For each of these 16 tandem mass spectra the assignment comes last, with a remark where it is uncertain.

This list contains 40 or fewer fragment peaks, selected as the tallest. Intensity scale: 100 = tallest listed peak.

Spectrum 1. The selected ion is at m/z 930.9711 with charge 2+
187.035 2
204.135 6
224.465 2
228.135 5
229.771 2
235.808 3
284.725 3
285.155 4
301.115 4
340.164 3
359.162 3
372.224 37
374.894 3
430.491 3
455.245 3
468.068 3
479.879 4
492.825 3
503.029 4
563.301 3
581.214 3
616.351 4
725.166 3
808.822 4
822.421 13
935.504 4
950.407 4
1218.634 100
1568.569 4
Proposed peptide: INGETQPWLSTSTEGLK (good, 90%)
Formula: C81H129N21O29; Precursor error: +0.6 ppm; Intensity explained: 54%; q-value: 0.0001; Organism: Mus musculus; Neutral mass: 1859.928 Da
Fragment annotation:
* 822.42 = y8
* 935.50 = y9
* 1218.63 = y11
* 228.14 = b2
* 285.16 = b3
* 301.12 = int(NGE)

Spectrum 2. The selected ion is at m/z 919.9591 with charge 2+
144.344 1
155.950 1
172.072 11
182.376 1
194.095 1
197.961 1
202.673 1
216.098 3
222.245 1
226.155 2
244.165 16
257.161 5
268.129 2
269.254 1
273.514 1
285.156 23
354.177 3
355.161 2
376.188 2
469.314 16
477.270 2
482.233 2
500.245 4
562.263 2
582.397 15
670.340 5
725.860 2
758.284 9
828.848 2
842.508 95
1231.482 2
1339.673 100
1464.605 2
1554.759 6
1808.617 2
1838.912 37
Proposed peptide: NGLSQPSEEEADIPKPK (good, 90%)
Formula: C78H127N21O30; Precursor error: -1.2 ppm; Intensity explained: 67%; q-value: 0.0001; Organism: Mus musculus; Neutral mass: 1837.904 Da
Fragment annotation:
* 244.17 = y2
* 469.31 = y4
* 582.40 = y5
* 1339.67 = y12
* 670.34 = y12^2
* 1554.76 = y14
* 172.07 = b2
* 285.16 = b3
* 500.25 = b5
* 226.16 = y2-H2O
* 725.86 = y13-NH3^2
* 268.13 = b3-NH3
* 354.18 = b4-H2O
* 355.16 = b4-NH3
* 482.23 = b5-H2O
* 257.16 = a3
* 1838.91 = p
* 216.10 = int(SQ)

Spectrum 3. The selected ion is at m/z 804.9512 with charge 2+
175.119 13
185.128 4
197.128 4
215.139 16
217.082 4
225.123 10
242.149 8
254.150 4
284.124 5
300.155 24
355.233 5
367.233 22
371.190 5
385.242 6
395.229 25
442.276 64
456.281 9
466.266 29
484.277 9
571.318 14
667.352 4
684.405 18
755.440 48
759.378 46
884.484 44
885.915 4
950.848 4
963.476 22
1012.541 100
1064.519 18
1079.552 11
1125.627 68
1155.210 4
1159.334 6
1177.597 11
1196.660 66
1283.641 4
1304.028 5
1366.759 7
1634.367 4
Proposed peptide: ELGLALQEALEPAVR (firm, 99%)
Formula: C71H121N19O23; Precursor error: -0.3 ppm; Intensity explained: 76%; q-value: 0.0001; Organism: Mus musculus; Neutral mass: 1607.888 Da
Fragment annotation:
* 175.12 = y1
* 442.28 = y4
* 571.32 = y5
* 684.41 = y6
* 755.44 = y7
* 884.48 = y8
* 1012.54 = y9
* 1125.63 = y10
* 1196.66 = y11
* 1366.76 = y13
* 300.16 = b3
* 484.28 = b5
* 225.12 = b2-H2O
* 395.23 = b4-H2O
* 466.27 = b5-H2O
* 215.14 = a2
* 456.28 = a5
* 185.13 = int(LA)
* 242.15 = int(LQ)
* 355.23 = int(LGLA)
* 371.19 = int(LQE)

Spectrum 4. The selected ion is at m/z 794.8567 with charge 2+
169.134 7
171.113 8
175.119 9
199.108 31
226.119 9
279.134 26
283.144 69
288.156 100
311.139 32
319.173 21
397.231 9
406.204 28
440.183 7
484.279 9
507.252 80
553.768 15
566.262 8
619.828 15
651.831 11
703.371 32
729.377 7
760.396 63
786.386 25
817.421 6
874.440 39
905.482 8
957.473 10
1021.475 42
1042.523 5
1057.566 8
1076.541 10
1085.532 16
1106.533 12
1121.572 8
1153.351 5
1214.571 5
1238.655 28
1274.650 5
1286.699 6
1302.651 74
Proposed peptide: FYEQM(+15.99)NGPVTSGSR (firm, 99%)
Formula: C67H101N19O24S; Precursor error: +0.1 ppm; Intensity explained: 62%; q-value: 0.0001; Organism: Mus musculus; Neutral mass: 1587.699 Da
Fragment annotation:
* 175.12 = y1
* 319.17 = y3
* 406.20 = y4
* 507.25 = y5
* 703.37 = y7
* 760.40 = y8
* 874.44 = y9
* 1021.48 = y10
* 311.14 = b2
* 440.18 = b3
* 957.47 = y10-CH4SO
* 1085.53 = y11-CH4SO
* 566.26 = y11-H2O^2
* 1214.57 = y12-CH4SO
* 283.14 = a2
* 288.16 = int(VTS)

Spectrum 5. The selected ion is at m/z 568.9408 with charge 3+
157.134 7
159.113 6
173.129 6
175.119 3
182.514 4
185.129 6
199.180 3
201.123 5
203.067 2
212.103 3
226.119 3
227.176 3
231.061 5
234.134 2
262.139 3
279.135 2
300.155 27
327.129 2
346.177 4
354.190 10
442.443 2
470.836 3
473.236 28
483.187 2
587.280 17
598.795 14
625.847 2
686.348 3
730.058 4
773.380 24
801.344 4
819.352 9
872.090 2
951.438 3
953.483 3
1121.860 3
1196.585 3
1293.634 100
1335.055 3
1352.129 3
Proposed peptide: DDDKPFTISVNPNDK (firm, 99%)
Formula: C73H113N19O28; Precursor error: +0.2 ppm; Intensity explained: 30%; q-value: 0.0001; Organism: Mus musculus; Neutral mass: 1703.801 Da
Fragment annotation:
* 262.14 = y2
* 473.24 = y4
* 587.28 = y5
* 686.35 = y6
* 773.38 = y7
* 231.06 = b2
* 819.35 = b7
* 801.34 = b7-H2O
* 203.07 = a2
* 327.13 = int(PND)
* 346.18 = int(PFT)

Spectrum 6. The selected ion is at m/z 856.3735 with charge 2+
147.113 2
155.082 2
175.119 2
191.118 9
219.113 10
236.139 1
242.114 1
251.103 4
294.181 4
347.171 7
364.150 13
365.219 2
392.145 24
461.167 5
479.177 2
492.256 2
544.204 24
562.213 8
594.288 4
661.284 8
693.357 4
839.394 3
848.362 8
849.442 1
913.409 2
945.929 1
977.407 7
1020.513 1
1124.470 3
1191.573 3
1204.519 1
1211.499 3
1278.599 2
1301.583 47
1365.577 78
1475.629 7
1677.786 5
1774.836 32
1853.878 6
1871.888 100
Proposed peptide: FAQPGSFEYEYAM(+15.99)R (firm, 99%)
Formula: C78H106N18O24S; Precursor error: -1.4 ppm; Intensity explained: 45%; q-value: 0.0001; Organism: Mus musculus; Neutral mass: 1710.732 Da
Fragment annotation:
* 175.12 = y1
* 848.36 = y6
* 977.41 = y7
* 1124.47 = y8
* 1211.50 = y9
* 1365.58 = y11
* 219.11 = b2
* 347.17 = b3
* 492.26 = y4-CH4SO
* 913.41 = y7-CH4SO
* 1204.52 = y10-CH4SO
* 1301.58 = y11-CH4SO
* 1475.63 = y12-H2O
* 191.12 = a2
* 242.11 = int(PGS)
* 364.15 = int(SFE)

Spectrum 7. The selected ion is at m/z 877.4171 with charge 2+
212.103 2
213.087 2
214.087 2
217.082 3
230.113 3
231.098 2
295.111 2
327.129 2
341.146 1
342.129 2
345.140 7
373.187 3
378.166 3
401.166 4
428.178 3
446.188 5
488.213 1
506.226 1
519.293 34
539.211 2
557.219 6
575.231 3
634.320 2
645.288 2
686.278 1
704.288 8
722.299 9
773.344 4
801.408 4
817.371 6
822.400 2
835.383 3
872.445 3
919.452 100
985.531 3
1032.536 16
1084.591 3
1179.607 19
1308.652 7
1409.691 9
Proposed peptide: TDQTEFIPSTDPFQK (firm, 99%)
Formula: C78H116N18O28; Precursor error: -0.6 ppm; Intensity explained: 91%; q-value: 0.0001; Organism: Mus musculus; Neutral mass: 1752.820 Da
Fragment annotation:
* 519.29 = y4
* 634.32 = y5
* 822.40 = y7
* 919.45 = y8
* 1032.54 = y9
* 1179.61 = y10
* 1308.65 = y11
* 1409.69 = y12
* 217.08 = b2
* 345.14 = b3
* 446.19 = b4
* 575.23 = b5
* 722.30 = b6
* 835.38 = b7
* 327.13 = b3-H2O
* 428.18 = b4-H2O
* 557.22 = b5-H2O
* 704.29 = b6-H2O
* 817.37 = b7-H2O
* 212.10 = int(QT-H2O)
* 213.09 = int(DP)
* 230.11 = int(QT)
* 231.10 = int(TE)
* 373.19 = int(PFQ)
* 378.17 = int(TEF)
* 401.17 = int(PSTD)
* 488.21 = int(DPFQ)
* 506.23 = int(QTEF)
* 645.29 = int(PSTDPF)

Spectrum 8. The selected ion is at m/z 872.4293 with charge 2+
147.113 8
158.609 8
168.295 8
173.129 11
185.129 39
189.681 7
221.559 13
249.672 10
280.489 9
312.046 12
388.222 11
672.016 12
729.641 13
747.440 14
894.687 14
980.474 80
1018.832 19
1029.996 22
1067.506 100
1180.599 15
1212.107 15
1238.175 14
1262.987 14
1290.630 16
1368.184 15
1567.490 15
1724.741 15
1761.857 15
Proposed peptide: LASEYLSPEEMVTFK (good, 90%)
Formula: C79H122N16O26S; Precursor error: +0.2 ppm; Intensity explained: 44%; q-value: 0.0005; Organism: Mus musculus; Neutral mass: 1742.844 Da
Fragment annotation:
* 147.11 = y1
* 980.47 = y8
* 1067.51 = y9
* 1180.60 = y10
* 185.13 = b2

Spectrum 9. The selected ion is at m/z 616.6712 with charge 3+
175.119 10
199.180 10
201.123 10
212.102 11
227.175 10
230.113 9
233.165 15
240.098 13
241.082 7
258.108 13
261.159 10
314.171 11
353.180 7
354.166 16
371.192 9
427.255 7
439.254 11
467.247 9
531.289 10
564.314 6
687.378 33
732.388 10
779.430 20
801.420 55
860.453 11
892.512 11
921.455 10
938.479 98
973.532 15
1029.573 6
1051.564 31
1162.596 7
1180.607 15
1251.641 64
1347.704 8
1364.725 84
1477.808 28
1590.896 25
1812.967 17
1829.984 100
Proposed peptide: QELILAEIHNGVEQVR (firm, 99%)
Formula: C80H134N24O26; Precursor error: +0.9 ppm; Intensity explained: 75%; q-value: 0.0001; Organism: Mus musculus; Neutral mass: 1846.992 Da
Fragment annotation:
* 175.12 = y1
* 531.29 = y4
* 687.38 = y6
* 801.42 = y7
* 938.48 = y8
* 1051.56 = y9
* 1180.61 = y10
* 1251.64 = y11
* 1364.73 = y12
* 1477.81 = y13
* 1590.90 = y14
* 258.11 = b2
* 371.19 = b3
* 921.46 = y8-NH3
* 1162.60 = y10-H2O
* 1347.70 = y12-NH3
* 240.10 = b2-H2O
* 241.08 = b2-NH3
* 353.18 = b3-H2O
* 354.17 = b3-NH3
* 467.25 = b4-NH3
* 779.43 = b7-H2O
* 892.51 = b8-H2O
* 1029.57 = b9-H2O
* 230.11 = a2
* 199.18 = int(LI-CO)
* 227.18 = int(LI)
* 314.17 = int(LAE)
* 427.26 = int(ILAE)

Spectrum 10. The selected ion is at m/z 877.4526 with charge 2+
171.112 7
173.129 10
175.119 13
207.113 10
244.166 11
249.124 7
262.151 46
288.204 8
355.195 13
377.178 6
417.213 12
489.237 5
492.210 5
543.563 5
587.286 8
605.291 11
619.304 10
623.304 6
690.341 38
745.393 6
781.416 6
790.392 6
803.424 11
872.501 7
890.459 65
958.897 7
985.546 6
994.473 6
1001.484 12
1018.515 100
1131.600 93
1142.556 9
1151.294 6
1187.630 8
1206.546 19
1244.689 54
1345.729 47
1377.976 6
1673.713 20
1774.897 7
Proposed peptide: SSSFTLLQSLAIEDSR (firm, 99%)
Formula: C75H124N20O28; Precursor error: +0.7 ppm; Intensity explained: 72%; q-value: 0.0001; Organism: Mus musculus; Neutral mass: 1752.891 Da
Fragment annotation:
* 175.12 = y1
* 262.15 = y2
* 377.18 = y3
* 619.30 = y5
* 690.34 = y6
* 803.42 = y7
* 890.46 = y8
* 1018.52 = y9
* 1131.60 = y10
* 1244.69 = y11
* 1345.73 = y12
* 623.30 = b6
* 1001.48 = y9-NH3
* 781.42 = y14-H2O^2
* 492.21 = b5-H2O
* 605.29 = b6-H2O
* 249.12 = int(FT)

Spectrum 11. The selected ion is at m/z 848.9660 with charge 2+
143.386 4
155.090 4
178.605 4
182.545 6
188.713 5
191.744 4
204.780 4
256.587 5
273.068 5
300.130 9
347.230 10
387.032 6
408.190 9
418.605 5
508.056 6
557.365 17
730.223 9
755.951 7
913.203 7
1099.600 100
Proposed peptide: GLNGQKPSGATEPITVK (tentative, 60%)
Neutral mass: 1695.917 Da
Fragment annotation:
* 347.23 = y3
* 557.37 = y5
* 1099.60 = y11
* 300.13 = int(NGQ)

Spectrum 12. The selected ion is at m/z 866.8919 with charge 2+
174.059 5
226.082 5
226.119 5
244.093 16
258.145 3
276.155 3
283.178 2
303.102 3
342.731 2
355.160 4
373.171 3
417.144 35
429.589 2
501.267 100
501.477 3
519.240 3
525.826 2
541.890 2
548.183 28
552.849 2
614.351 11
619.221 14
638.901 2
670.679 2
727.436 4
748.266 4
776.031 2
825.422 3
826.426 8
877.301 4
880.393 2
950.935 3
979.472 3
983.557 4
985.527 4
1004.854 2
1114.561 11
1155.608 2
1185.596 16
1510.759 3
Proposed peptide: (+42.01)-MENMAEEELLPQEK (firm, 99%)
Formula: C72H117N17O28S2; Precursor error: -0.2 ppm; Intensity explained: 83%; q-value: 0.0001; Organism: Mus musculus; Neutral mass: 1731.769 Da
Fragment annotation:
* 276.16 = y2
* 501.27 = y4
* 614.35 = y5
* 727.44 = y6
* 985.53 = y8
* 1114.56 = y9
* 1185.60 = y10
* 174.06 = b1
* 303.10 = b2
* 417.14 = b3
* 548.18 = b4
* 619.22 = b5
* 748.27 = b6
* 877.30 = b7
* 258.15 = y2-H2O
* 226.08 = int(EN-H2O)
* 226.12 = int(PQ)
* 244.09 = int(EN)
* 355.16 = int(PQE)

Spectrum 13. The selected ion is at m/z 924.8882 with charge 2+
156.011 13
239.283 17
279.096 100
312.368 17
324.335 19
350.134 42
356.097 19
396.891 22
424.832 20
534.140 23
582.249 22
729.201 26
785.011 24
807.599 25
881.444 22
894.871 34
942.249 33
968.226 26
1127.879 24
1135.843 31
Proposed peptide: YDAFGEDSSSAMGIENR (tentative, 60%)
Neutral mass: 1847.762 Da
Fragment annotation:
* 279.10 = b2
* 350.13 = b3

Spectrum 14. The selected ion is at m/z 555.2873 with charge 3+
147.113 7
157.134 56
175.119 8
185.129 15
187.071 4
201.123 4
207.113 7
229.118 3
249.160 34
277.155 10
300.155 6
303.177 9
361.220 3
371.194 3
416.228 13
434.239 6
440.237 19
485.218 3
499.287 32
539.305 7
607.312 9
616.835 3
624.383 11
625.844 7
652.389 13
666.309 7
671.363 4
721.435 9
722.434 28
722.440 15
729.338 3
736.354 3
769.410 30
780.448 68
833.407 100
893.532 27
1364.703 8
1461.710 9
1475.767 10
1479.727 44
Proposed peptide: ALDDGGNQLGALVHQR (firm, 99%)
Formula: C69H114N24O24; Precursor error: -2.2 ppm; Intensity explained: 45%; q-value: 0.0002; Organism: Mus musculus; Neutral mass: 1662.840 Da
Fragment annotation:
* 175.12 = y1
* 303.18 = y2
* 440.24 = y3
* 539.31 = y4
* 652.39 = y5
* 780.45 = y7
* 893.53 = y8
* 1364.70 = y13
* 1479.73 = y14
* 185.13 = b2
* 300.16 = b3
* 1461.71 = y14-H2O
* 157.13 = a2
* 201.12 = int(LD-CO)
* 229.12 = int(LD)

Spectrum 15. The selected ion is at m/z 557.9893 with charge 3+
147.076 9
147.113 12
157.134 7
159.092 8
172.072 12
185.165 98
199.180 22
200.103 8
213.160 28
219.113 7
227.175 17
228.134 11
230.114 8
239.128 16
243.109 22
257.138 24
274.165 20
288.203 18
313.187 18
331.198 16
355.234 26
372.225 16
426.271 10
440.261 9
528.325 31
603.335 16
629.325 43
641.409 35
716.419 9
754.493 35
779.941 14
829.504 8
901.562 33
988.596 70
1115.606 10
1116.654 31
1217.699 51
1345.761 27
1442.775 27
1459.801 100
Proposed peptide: LVNGATQSFIIRPQK (firm, 99%)
Formula: C75H126N22O21; Precursor error: -0.4 ppm; Intensity explained: 70%; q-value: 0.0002; Organism: Mus musculus; Neutral mass: 1670.946 Da
Fragment annotation:
* 147.11 = y1
* 372.23 = y3
* 528.33 = y4
* 641.41 = y5
* 754.49 = y6
* 901.56 = y7
* 988.60 = y8
* 1116.65 = y9
* 1217.70 = y10
* 1345.76 = y12
* 1459.80 = y13
* 779.94 = y14^2
* 213.16 = b2
* 1442.78 = y13-NH3
* 185.17 = a2
* 172.07 = int(NG)
* 199.18 = int(II-CO)
* 227.18 = int(II)
* 230.11 = int(TQ)
* 243.11 = int(NGA)

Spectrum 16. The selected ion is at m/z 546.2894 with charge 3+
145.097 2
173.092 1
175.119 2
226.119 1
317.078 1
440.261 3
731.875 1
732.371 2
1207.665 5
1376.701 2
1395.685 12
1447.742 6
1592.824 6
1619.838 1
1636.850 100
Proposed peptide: TAAADRTPARPQPER (tentative, 60%)
Neutral mass: 1635.846 Da
Fragment annotation:
* 175.12 = y1
* 1207.67 = y10
* 173.09 = b2
* 731.88 = b14^2
* 1376.70 = y12-NH3
* 1447.74 = y13-NH3
* 226.12 = b3-H2O
* 145.10 = a2
* 1636.85 = p
* 732.37 = b14^2 iso1

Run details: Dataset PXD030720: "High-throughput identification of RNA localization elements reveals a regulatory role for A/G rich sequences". The sample was obtained from Mus musculus. The study identifies RNA sequence elements in mouse 3′ UTRs that direct transcripts to neurites, using a massively parallel reporter assay in neuronal cell lines. Proteins binding the identified localization elements were found by pull-down with desthiobiotinylated RNA probes from lysates of differentiated CAD or N2a cells, followed by LC-MS/MS. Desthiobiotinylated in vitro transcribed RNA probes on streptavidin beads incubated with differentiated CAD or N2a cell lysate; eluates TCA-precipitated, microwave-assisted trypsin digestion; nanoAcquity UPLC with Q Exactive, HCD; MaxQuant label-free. The digestion used trypsin. Tandem mass spectra were obtained on Q Exactive HF. The software merged each recognised isotope cluster into one peak at charge 1.